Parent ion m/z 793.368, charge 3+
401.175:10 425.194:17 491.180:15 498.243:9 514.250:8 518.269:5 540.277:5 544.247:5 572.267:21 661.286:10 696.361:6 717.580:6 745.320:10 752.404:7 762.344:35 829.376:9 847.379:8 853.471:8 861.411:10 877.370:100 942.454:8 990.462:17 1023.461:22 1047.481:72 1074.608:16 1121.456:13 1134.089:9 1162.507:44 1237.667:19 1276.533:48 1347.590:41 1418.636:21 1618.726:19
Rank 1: GIDDIM(+15.99)VSLAANDGIDW(+3.99)FDYK (prob. 0.90)
Mods: oxidation on M6 and oxidation to kynurenine on W17
Cleavages seen: 13 of 20
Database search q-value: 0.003
Observed mass: 2377.082 Da
Residues the ladder does not order: G1-I5, F18-K21
Peak labels: 491.180 = internal DDIM(+15.99), 514.250 = b(5), 572.267 = y(4), 661.286 = b(6), 745.320 = y(5)-NH3, 762.344 = y(5), 829.376 = b(8)-H2O, 847.379 = b(8), 877.370 = y(6), 942.454 = b(9)-H2O, 990.462 = y(7), 1047.481 = y(8), 1162.507 = y(9), 1276.533 = y(10), 1347.590 = y(11), 1418.636 = y(12), 1618.726 = y(14)

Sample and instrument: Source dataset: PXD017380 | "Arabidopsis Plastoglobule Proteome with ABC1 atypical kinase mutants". Taxon: Arabidopsis thaliana. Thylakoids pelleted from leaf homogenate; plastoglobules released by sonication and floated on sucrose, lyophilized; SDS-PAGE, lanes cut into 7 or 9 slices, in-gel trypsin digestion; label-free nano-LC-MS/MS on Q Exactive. Proteins were proteolysed with trypsin. The instrument in this experiment was Q Exactive.